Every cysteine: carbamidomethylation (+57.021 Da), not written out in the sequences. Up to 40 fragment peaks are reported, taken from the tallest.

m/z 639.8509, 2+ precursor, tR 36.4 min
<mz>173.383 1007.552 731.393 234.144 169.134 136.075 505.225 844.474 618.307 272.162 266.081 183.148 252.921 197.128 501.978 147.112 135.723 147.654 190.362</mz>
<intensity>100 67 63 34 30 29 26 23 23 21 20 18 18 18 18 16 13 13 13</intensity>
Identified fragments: y1 +K 147.11; y5 505.23; y6 +L 618.31; y7 +L 731.39; y8 +I 844.47; y9 +Y 1007.55; b3 +TGI 272.16; imm(Y) 136.08
Best match: TGIYILLGDDAK
Posterior probability: 99%
Also possible: none
Elemental formula: C58H95N13O19
Theoretical neutral mass: 1277.6867 Da
Protein: GIY-YIG domain-containing protein (FEAC_14220, A0A0D8FUK1)
Protein's organism: Ferrimicrobium acidiphilum
Measured neutral mass: 1277.687 Da

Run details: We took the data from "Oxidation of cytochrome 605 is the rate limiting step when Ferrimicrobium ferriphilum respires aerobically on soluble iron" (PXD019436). The sample comes from Ferrimicrobium acidiphilum DSM 19497. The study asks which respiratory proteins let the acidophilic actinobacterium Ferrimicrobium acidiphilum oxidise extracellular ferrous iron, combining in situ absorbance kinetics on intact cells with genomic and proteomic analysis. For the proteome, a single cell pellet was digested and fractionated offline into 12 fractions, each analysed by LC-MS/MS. Sample details: strain: DSM 19497; material: cells. The protein sample was treated with trypsin for digestion. Fragmentation was carried out by HCD, with Orbitrap Fusion as the instrument.